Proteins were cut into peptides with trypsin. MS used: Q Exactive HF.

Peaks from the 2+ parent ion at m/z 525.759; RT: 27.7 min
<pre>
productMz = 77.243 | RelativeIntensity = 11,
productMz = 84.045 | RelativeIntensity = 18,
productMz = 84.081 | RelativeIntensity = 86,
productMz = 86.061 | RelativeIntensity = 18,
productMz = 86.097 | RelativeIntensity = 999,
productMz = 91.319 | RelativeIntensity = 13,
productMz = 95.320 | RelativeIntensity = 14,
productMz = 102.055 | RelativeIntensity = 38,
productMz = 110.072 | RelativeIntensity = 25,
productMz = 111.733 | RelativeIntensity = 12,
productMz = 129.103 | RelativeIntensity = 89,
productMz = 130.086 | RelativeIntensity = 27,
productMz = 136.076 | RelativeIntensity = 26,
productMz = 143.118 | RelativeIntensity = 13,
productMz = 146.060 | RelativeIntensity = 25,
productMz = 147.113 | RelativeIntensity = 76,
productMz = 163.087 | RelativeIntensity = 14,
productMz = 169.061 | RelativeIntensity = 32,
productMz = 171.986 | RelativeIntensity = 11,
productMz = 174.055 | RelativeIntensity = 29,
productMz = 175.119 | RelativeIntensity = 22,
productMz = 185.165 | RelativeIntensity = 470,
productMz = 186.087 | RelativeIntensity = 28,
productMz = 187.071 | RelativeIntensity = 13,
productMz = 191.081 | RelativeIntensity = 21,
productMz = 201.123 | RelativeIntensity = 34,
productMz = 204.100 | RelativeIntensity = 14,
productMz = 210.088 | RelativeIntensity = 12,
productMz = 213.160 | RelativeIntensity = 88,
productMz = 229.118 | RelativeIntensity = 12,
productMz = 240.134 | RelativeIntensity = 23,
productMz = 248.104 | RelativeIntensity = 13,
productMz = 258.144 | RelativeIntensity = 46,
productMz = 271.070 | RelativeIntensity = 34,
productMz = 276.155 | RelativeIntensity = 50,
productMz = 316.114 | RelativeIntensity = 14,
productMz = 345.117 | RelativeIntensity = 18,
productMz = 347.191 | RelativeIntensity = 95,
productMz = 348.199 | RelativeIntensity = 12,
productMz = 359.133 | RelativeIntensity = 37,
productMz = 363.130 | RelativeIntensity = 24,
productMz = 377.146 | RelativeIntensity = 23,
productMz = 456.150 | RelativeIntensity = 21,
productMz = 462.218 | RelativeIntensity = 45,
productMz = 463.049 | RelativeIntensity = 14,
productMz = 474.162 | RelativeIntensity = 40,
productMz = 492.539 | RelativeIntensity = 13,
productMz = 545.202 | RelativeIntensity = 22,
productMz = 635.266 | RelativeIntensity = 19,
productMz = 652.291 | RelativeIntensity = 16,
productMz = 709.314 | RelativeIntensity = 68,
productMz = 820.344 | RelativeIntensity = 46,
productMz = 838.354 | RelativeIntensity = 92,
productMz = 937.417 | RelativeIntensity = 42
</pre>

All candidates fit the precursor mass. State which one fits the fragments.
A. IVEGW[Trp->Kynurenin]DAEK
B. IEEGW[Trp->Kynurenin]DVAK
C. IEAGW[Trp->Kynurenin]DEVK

A, peptide IVEGW[Trp->Kynurenin]DAEK.

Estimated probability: 0.90
Matched peaks:
- imm. E-H2O, 84.05
- imm. K-NH3, 84.08
- imm. L/I, 86.10
- imm. E, 102.06
- y1-H2O, 129.10
- y1-NH3, 130.09
- y1, 147.11
- internal EG-H2O, 169.06
- a2, 185.17
- internal EG, 187.07
- internal VE-CO, 201.12
- b2, 213.16
- internal VE, 229.12
- internal GW[Trp->Kynurenin], 248.10
- y2-H2O, 258.14
- y2, 276.16
- internal DAE, 316.11
- y3, 347.19
- internal EGW[Trp->Kynurenin]-H2O, 359.13
- internal GW[Trp->Kynurenin]D, 363.13
- internal EGW[Trp->Kynurenin], 377.15
- y4, 462.22
- y5-NH3, 635.27
- y5, 652.29
- y6, 709.31
- y7-H2O, 820.34
- y7, 838.35
- y8, 937.42